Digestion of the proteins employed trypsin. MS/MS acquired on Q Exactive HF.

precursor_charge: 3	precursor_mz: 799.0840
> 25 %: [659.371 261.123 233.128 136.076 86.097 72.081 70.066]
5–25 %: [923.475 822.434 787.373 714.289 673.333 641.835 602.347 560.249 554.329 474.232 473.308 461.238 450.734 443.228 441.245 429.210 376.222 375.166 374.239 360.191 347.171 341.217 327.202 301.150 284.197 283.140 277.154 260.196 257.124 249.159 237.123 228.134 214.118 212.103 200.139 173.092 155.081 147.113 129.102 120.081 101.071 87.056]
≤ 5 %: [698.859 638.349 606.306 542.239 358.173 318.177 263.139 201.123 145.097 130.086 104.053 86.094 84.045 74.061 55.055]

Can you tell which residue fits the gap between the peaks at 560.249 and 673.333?
That is a gap of 113.084, so it matches leucine or isoleucine (L/I) (residue mass 113.084).

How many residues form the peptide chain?
21 residues.

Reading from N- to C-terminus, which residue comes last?
Lysine (K).

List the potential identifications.
ATQQMLNLVNPYVTYGEVNLK
Estimated confidence: firm, 99%

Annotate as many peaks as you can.
147.113 [y1]; 74.061 [y1^2]; 260.196 [y2]; 374.239 [y3]; 473.308 [y4]; 602.347 [y5]; 659.371 [y6]; 822.434 [y7]; 923.475 [y8]; 641.835 [y11^2]; 698.859 [y12^2]; 173.092 [b2]; 301.150 [b3]; 429.210 [b4]; 560.249 [b5]; 673.333 [b6]; 787.373 [b7]; 129.102 [y1-18]; 130.086 [y1-17]; 155.081 [b2-18]; 283.140 [b3-18]; 542.239 [b5-18]; 145.097 [a2]; 200.139 [int. LN-28]; 201.123 [int. VT]; 212.103 [int. NP]; 214.118 [int. VN]; 228.134 [int. LN]; 233.128 [int. PY-28]; 257.124 [int. QQ]; 261.123 [int. PY]; 263.139 [int. YV]; 327.202 [int. NLV]; 341.217 [int. LNL]; 358.173 [int. TQQ]; 360.191 [int. PYV]; 375.166 [int. NPY]; 441.245 [int. NLVN]; 461.238 [int. PYVT]; 474.232 [int. VNPY]; 70.066 [imm. P]; 72.081 [imm. V]; 84.045 [imm. E-18]; 86.097 [imm. L/I]; 87.056 [imm. N]; 101.071 [imm. Q]; 104.053 [imm. M]; 136.076 [imm. Y]

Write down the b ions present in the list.
b2, b3, b4, b5, b6 and b7.

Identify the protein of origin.
Large subunit ribosomal protein L7e (CNAG_00656, J9VM66), residues 129 to 149.

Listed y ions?
y1, y2, y3, y4, y5, y6, y7, y8, y11 and y12.